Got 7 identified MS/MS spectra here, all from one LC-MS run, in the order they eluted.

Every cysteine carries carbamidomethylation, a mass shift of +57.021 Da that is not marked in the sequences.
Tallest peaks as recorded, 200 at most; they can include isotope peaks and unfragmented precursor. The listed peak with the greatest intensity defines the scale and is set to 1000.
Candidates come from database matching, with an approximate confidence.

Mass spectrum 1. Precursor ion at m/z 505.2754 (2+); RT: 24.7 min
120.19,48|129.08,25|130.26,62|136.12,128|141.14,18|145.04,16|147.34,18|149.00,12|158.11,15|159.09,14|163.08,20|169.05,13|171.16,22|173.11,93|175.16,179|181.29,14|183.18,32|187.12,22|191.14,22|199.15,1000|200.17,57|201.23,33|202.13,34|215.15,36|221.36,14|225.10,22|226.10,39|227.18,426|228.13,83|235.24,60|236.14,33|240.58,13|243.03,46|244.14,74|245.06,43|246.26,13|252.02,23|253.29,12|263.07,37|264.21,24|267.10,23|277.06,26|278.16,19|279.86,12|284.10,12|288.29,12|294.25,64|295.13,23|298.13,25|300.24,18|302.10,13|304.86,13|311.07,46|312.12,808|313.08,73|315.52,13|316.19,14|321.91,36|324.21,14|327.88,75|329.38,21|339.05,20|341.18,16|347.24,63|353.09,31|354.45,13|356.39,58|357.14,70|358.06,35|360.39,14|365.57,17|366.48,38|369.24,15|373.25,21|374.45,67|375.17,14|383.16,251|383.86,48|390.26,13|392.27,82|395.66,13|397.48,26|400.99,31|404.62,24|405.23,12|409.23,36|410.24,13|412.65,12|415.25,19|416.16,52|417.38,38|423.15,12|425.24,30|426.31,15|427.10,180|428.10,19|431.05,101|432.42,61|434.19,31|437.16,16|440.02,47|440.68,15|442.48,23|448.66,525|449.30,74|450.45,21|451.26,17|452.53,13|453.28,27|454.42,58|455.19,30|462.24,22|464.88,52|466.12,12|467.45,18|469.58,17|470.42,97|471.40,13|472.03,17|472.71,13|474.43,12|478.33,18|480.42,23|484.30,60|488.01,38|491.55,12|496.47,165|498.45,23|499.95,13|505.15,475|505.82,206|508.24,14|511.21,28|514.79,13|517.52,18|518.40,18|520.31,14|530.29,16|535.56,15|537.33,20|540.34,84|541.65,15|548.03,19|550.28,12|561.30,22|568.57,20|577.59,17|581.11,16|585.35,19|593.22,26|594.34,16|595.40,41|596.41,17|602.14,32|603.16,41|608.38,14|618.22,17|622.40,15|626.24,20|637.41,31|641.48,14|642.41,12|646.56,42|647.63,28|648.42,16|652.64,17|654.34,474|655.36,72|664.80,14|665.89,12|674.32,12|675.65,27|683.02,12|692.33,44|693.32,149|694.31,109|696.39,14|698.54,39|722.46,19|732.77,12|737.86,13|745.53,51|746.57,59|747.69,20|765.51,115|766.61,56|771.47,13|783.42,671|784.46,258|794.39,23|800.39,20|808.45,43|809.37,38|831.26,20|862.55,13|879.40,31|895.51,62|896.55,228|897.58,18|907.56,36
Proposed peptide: ILENIDHR
Estimated probability: 99%
Formula: C43H72N14O14 | Bond coverage: 7 of 7 | Precursor neutral mass: 1008.536 Da
Marked peaks: a(2) (199.15), y(2) (312.12), y(6) (783.42), y(7)(2+) (448.66), y(5) (654.34), b(2) (227.18), y(6) M+1 (784.46), y(7) (896.55), y(3) (427.10), y(1) (175.16), p-H2O(2+) (496.47), b(4) (470.42), y(4) (540.34), y(6)(2+) (392.27), y(5) M+1 (655.36), y(2)-H2O (294.25), b(4)-NH3 (453.28), y(3) M+1 (428.10), y(7) M+1 (897.58), b(4) M+1 (471.40)

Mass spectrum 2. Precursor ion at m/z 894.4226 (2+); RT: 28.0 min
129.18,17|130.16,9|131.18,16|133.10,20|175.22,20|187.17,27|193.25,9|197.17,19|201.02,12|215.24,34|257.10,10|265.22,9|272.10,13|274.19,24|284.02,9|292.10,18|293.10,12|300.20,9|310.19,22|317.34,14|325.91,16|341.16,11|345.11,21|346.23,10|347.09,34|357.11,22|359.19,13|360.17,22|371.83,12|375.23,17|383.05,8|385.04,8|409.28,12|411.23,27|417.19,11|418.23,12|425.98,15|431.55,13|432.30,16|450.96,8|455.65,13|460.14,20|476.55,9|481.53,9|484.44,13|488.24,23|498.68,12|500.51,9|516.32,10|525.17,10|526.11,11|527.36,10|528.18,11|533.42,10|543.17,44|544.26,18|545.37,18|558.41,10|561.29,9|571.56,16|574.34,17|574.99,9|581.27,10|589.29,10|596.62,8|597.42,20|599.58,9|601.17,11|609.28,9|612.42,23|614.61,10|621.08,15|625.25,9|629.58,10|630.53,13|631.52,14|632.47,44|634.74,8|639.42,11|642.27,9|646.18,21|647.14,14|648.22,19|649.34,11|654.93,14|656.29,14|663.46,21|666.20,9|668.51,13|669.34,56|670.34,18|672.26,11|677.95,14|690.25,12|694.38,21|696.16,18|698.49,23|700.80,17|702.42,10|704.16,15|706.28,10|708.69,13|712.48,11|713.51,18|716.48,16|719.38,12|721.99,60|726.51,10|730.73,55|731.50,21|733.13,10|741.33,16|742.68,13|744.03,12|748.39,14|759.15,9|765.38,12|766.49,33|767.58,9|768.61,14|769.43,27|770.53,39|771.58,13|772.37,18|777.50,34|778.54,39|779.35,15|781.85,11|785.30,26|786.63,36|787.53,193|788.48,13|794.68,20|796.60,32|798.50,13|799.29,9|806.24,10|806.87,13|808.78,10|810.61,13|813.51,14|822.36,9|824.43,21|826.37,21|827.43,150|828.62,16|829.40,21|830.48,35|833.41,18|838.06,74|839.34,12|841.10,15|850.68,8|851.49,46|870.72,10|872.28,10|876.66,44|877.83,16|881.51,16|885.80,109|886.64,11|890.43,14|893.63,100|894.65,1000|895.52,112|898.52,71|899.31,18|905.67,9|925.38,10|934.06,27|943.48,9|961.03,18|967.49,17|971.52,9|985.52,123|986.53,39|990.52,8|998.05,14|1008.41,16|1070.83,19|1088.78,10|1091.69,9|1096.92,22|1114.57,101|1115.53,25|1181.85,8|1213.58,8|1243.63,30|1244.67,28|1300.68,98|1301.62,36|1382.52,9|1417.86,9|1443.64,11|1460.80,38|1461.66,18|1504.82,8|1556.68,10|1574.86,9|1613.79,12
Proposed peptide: ITLCGEESAGTGSNHVR
Estimated probability: 99%
Formula: C71H118N24O28S | Bond coverage: 15 of 16 | Precursor neutral mass: 1786.831 Da
Marked peaks: y(15)(2+) (787.53), y(8) (827.43), y(10) (985.52), p-H2O(2+) (885.80), y(11) (1114.57), y(13) (1300.68), y(16)(2+) (838.06), y(9) (898.52), y(14)-H2O(2+) (721.99), y(6) (669.34), y(7) (770.53), y(10) M+1 (986.53), y(14) (1460.80), y(13) M+1 (1301.62), b(2) (215.24), y(12) (1243.63), y(12) M+1 (1244.67), y(3) (411.23), a(2) (187.17), b(7)-H2O (785.30), y(11) M+1 (1115.53), y(2) (274.19), b(4) (488.24), y(5) (612.42), b(3)-H2O (310.19), y(1) (175.22), b(2)-H2O (197.17), b(5) (545.37), y(6) M+1 (670.34), y(14) M+1 (1461.66), y(10)-H2O (967.49), y(9)-NH3 (881.51), y(8) M+1 (828.62), b(8) (890.43), b(6)-H2O (656.29), y(7) M+1 (771.58), b(16) (1613.79), y(14)-NH3 (1443.64), y(15)-NH3 (1556.68), a(3) (300.20), b(9)-H2O (943.48), a(10) (990.52)

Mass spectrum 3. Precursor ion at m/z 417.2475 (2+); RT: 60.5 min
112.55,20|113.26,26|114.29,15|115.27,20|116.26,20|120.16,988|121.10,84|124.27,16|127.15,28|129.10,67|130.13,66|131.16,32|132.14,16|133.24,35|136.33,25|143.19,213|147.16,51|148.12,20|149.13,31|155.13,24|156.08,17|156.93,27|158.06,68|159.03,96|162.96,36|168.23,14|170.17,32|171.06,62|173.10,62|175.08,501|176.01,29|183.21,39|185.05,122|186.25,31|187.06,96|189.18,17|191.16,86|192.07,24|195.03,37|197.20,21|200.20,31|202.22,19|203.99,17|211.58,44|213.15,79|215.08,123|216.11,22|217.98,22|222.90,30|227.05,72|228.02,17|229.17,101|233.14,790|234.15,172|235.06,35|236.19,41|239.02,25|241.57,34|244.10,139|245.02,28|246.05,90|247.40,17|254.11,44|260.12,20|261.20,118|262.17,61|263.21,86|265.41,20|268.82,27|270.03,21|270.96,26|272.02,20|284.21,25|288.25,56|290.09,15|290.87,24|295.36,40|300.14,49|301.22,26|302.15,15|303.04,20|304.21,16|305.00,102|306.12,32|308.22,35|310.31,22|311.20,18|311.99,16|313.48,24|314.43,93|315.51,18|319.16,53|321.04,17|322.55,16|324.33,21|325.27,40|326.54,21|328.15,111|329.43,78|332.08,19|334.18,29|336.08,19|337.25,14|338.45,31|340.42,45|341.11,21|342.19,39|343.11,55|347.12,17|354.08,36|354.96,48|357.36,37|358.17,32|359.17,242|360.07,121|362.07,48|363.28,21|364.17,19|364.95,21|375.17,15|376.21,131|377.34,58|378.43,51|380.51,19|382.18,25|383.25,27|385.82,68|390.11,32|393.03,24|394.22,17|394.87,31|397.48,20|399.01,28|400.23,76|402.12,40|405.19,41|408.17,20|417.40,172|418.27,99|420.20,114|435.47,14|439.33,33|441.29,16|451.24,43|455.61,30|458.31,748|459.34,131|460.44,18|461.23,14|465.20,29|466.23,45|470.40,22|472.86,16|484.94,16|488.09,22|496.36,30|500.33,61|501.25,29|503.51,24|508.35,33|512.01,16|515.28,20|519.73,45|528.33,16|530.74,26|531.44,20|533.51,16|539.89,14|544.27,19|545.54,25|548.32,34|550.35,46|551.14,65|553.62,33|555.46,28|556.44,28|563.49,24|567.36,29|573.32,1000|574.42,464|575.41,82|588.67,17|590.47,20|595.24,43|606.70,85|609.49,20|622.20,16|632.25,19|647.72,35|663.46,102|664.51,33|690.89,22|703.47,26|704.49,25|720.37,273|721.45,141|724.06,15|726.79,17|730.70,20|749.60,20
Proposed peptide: LFDVLAR
Estimated probability: 99%
Formula: C39H64N10O10 | Bond coverage: 6 of 6 | Precursor neutral mass: 832.480 Da
Marked peaks: y(5) (573.32), imm(F) (120.16), a(2) (233.14), y(4) (458.31), y(1) (175.08), y(5) M+1 (574.42), y(6) (720.37), y(3) (359.17), y(6) M+1 (721.45), b(3) (376.21), y(4) M+1 (459.34), b(2) (261.20), y(2) (246.05)

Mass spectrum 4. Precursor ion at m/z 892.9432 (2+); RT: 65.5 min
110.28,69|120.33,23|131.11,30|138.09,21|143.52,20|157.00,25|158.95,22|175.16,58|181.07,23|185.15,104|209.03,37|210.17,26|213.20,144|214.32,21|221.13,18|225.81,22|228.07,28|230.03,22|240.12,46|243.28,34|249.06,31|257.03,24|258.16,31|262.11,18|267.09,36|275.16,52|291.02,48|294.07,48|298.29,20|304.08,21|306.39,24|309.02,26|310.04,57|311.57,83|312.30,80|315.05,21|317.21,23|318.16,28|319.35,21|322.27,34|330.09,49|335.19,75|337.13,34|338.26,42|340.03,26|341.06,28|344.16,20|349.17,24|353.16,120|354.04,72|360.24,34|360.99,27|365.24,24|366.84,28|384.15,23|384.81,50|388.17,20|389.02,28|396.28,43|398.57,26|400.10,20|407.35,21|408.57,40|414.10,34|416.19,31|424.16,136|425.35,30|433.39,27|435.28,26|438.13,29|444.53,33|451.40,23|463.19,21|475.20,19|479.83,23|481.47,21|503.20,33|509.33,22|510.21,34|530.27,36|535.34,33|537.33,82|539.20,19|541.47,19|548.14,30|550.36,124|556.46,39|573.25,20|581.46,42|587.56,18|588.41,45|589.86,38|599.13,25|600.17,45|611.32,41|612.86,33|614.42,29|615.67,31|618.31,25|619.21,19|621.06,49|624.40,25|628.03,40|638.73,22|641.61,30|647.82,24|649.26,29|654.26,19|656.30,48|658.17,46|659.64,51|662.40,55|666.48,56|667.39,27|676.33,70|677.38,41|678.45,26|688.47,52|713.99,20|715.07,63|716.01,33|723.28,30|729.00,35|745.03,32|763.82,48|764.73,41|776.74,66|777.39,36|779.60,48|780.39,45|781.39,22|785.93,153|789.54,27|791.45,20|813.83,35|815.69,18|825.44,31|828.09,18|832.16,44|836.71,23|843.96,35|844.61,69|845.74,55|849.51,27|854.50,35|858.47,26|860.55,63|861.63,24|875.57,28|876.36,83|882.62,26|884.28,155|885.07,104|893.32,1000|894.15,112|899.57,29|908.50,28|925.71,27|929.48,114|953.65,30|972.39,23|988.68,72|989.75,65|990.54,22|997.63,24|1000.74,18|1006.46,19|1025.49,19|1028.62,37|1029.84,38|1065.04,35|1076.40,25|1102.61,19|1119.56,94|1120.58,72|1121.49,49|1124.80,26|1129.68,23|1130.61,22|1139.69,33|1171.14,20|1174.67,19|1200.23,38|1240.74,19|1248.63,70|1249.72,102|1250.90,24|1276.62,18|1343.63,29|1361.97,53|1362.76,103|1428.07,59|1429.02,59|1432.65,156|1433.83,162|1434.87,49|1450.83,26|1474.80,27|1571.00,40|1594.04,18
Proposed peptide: NTHALEMQALQIMER
Estimated probability: 99%
Formula: C74H125N23O24S2 | Bond coverage: 11 of 14 | Precursor neutral mass: 1783.872 Da
Marked peaks: y(12) M+1 (1433.83), y(12) (1432.65), p-H2O(2+) (884.28), b(4) (424.16), b(3) (353.16), y(9) (1119.56), b(5) (537.33), b(3)-H2O (335.19), y(8) (988.68), y(9) M+1 (1120.58), y(5) (676.33), y(10) (1248.63), y(7) (860.55), y(1) (175.16), y(4)-H2O (530.27), b(4) M+1 (425.35), b(6)-NH3 (649.26), y(6) (789.54), y(3) (435.28), y(7) M+1 (861.63), y(2) (304.08)

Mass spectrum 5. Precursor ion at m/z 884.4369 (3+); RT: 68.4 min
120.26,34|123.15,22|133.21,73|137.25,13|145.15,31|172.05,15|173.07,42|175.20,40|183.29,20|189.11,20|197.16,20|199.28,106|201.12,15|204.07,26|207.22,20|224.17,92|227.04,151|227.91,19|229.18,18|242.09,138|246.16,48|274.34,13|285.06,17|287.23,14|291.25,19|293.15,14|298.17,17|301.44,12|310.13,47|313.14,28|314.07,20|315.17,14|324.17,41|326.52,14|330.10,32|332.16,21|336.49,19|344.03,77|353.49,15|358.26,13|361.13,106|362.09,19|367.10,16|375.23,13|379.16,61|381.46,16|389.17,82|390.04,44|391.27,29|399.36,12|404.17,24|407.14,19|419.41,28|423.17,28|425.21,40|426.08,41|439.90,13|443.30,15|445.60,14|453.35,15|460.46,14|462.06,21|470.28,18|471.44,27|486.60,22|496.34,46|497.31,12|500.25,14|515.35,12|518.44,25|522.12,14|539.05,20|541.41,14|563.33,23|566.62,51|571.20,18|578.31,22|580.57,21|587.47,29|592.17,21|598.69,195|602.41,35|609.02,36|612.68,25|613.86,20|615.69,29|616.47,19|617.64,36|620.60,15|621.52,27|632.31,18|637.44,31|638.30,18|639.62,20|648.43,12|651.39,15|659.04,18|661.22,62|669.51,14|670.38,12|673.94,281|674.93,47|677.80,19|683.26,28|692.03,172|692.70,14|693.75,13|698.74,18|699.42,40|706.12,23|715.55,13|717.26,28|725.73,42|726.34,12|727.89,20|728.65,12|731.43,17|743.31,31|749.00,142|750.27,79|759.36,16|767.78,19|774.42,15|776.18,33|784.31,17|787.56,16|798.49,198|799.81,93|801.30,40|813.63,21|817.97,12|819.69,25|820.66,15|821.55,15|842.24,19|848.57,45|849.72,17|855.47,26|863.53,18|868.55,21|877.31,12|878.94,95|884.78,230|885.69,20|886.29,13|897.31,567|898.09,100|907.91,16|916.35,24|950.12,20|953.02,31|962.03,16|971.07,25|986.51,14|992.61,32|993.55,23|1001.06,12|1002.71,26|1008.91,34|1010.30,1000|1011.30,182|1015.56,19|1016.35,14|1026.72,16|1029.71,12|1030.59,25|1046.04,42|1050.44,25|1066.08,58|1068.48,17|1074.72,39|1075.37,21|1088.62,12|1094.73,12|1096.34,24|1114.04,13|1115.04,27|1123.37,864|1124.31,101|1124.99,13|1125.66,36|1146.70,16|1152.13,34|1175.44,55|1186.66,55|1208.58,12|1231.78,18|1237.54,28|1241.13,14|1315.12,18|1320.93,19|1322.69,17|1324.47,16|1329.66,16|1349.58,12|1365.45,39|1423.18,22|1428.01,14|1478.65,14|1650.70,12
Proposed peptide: ATSFPEPEPVTLPNPVAEERDEAR
Estimated probability: 90%
Formula: C115H179N31O41 | Bond coverage: 8 of 23 | Organism: Methylorubrum extorquens | Precursor neutral mass: 2650.289 Da
Marked peaks: y(18)(2+) (1010.30), y(20)(2+) (1123.37), y(16)(2+) (897.31), y(18)(3+) (673.94), y(21)(3+) or y(14)(2+) (798.49), y(16)(3+) (598.69), y(12)(2+) (692.03), b(3)-H2O (242.09), b(4)-H2O (389.17), y(2) (246.16), y(15)(2+) (848.57), b(2) (173.07), y(1) (175.20), a(2) (145.15)

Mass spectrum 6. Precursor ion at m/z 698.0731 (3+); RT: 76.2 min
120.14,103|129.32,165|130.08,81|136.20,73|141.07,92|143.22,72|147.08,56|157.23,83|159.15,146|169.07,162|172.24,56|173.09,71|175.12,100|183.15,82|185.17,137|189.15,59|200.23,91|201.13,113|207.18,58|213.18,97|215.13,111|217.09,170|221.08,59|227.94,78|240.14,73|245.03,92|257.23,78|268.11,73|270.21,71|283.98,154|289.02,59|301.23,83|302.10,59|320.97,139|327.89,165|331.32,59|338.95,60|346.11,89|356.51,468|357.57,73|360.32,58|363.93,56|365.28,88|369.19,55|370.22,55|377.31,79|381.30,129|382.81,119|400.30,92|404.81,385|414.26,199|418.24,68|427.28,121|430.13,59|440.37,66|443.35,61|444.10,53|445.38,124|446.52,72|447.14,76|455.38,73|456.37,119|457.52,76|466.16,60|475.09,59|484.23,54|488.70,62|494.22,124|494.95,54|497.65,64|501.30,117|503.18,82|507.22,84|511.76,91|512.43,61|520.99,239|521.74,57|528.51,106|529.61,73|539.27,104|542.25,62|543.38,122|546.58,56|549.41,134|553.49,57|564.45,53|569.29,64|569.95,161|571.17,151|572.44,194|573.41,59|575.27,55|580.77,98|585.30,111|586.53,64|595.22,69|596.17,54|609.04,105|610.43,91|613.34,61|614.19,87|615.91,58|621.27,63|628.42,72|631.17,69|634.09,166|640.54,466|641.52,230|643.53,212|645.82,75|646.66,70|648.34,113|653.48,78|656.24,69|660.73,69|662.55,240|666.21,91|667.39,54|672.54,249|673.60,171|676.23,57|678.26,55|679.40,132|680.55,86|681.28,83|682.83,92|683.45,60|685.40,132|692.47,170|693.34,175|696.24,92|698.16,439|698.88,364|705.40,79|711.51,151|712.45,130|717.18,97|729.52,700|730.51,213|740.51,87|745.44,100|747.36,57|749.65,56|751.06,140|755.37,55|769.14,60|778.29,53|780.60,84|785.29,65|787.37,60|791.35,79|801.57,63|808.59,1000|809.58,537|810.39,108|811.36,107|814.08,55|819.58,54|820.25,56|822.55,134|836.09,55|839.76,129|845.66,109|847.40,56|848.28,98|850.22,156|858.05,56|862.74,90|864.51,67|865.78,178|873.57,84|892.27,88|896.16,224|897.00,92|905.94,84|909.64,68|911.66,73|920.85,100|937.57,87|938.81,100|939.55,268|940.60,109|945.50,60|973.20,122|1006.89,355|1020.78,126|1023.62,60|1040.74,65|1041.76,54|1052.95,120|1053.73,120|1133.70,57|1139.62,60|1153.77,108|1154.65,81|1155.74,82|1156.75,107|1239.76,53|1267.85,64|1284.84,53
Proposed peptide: RSLTLTGPLTDEPAPVALLK
Estimated probability: 99%
Formula: C94H162N24O29 | Bond coverage: 9 of 19 | Precursor neutral mass: 2091.197 Da
Marked peaks: y(8) (808.59), b(7) (729.52), y(8) M+1 (809.58), y(7)(2+) (356.51), y(6) (640.54), y(8)(2+) (404.81), b(9) (939.55), b(6) (672.54), b(10)(2+) (520.99), y(6) M+1 (641.52), b(7) M+1 (730.51), p-H2O(3+) (692.47), y(12)(2+) or b(12)-H2O(2+) (634.09), y(6)(2+) (320.97), y(5) (543.38), b(9) M+1 (940.60), y(11) (1153.77), b(7)(2+) (365.28), y(9) (937.57), b(11) (1155.74), y(11) M+1 (1154.65), b(4)-H2O (440.37), b(10) (1040.74), b(10) M+1 (1041.76), b(12) (1284.84)

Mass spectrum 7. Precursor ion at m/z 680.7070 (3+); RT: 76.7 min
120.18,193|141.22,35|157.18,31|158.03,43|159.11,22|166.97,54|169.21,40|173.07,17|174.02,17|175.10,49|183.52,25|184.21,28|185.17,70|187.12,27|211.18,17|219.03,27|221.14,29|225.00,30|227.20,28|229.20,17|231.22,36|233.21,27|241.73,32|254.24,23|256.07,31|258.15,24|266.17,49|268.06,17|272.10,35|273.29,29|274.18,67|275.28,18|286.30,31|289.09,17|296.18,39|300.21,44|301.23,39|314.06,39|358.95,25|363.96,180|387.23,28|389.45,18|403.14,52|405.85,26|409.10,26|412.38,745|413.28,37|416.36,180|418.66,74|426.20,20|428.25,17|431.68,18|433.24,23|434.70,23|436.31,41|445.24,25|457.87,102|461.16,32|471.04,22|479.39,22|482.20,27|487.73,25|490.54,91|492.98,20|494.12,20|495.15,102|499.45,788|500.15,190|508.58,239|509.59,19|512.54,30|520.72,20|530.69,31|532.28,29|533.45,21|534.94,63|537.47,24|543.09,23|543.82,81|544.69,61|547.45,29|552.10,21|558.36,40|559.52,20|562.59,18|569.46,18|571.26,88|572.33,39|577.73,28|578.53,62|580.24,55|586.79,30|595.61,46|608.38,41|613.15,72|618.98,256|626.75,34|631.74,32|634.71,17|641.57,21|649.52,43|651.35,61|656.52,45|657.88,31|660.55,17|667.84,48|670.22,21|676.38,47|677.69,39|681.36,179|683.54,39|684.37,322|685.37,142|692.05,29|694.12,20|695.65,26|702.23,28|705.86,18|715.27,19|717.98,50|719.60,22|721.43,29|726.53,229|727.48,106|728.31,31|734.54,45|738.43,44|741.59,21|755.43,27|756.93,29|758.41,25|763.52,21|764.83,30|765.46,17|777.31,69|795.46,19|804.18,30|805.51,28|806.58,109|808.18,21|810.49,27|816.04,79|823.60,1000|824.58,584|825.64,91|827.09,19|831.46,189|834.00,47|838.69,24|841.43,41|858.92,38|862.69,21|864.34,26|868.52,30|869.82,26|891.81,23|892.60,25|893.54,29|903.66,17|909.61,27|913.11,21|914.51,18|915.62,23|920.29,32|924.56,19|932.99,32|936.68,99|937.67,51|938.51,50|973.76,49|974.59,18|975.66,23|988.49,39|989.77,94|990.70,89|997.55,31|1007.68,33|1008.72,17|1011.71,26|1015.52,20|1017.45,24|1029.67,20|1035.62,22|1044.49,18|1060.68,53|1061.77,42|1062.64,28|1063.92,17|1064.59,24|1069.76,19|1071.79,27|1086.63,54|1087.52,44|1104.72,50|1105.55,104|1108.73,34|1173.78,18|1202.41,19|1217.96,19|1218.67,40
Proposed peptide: SHAAGFIFTTALPPAVAAAAR
Estimated probability: 99%
Formula: C94H146N26O25 | Bond coverage: 9 of 20 | Precursor neutral mass: 2039.099 Da
Marked peaks: y(9) (823.60), y(9)(2+) (412.38), y(9) M+1 (824.58), b(7) (684.37), b(10)-H2O(2+) (508.58), y(8) (726.53), imm(F) (120.18), b(8) (831.46), b(8)(2+) (416.36), y(8)(2+) (363.96), b(7) M+1 (685.37), y(9)-NH3 (806.58), y(8) M+1 (727.48), y(10) (936.68), b(6) (571.26), b(11)-H2O(2+) (543.82), y(10) M+1 (937.67), b(11) (1104.72), b(3) (296.18), b(6) M+1 (572.33), y(12) (1108.73), y(11) (1007.68), y(11) M+1 (1008.72)

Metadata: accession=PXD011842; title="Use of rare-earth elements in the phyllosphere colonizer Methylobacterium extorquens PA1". The sample material stems from Methylorubrum extorquens PA1. Conditions of this sample: strain: PA1; material: bacterial cells. Digestion enzyme: trypsin. Note that the data were acquired on Orbitrap Fusion with HCD fragmentation. Fragments were measured at unit resolution, so match them within 0.5 m/z.